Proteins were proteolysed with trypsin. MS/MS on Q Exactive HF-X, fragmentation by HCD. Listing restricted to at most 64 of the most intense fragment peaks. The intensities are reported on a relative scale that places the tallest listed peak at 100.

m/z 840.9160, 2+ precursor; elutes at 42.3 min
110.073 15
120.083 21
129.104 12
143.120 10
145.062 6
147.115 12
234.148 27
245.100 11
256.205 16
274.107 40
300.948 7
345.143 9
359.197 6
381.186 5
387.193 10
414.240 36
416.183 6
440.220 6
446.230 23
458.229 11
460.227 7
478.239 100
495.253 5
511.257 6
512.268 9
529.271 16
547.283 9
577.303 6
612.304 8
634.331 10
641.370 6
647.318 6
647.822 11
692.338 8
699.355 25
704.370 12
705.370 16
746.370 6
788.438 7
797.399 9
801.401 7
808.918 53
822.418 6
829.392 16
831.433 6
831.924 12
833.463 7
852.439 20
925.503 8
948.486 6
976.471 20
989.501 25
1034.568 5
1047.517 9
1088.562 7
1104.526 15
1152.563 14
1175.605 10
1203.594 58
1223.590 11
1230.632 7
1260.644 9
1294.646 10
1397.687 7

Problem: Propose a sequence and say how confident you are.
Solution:
1. SGEIAAYHFAGVPM(ox)SK | very high

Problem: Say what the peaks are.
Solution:
110.073 → imm H
120.083 → imm F
129.104 → y1-H2O+
145.062 → b2+
147.115 → y1+
234.148 → y2+
245.100 → internal-PM(ox)
274.107 → b3+
359.197 → a4+
381.186 → y3+
387.193 → b4+
414.240 → y4-CH4SO+
440.220 → b5-H2O+
458.229 → b5+
460.227 → y4-H2O+
478.239 → y4+
495.253 → y9++
511.257 → b6-H2O+
529.271 → b6+
577.303 → y5+
612.304 → y11++
634.331 → y6+
641.370 → y7-CH4SO+
647.822 → y12++
692.338 → b7+
704.370 → y13++
705.370 → y7+
788.438 → y8-CH4SO+
797.399 → y15++
801.401 → a8+
808.918 → p-CH4SO++
829.392 → b8+
852.439 → y8+
925.503 → y9-CH4SO+
976.471 → b9+
989.501 → y9+
1088.562 → y10-CH4SO+
1104.526 → b11+
1152.563 → y10+
1175.605 → a12+
1203.594 → b12+
1223.590 → y11+
1294.646 → y12+

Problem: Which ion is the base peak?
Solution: The ion at m/z 478.239 is y4+, corresponding to the last 4 residues (PMSK), charge 1+.

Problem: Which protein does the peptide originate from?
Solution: Oleate hydratase (KII88_01295, A0AB35FXE8, Leuconostoc gelidum), residues 526 to 541 (other genes whose proteins hold it: 2).

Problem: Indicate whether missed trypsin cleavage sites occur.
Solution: None present.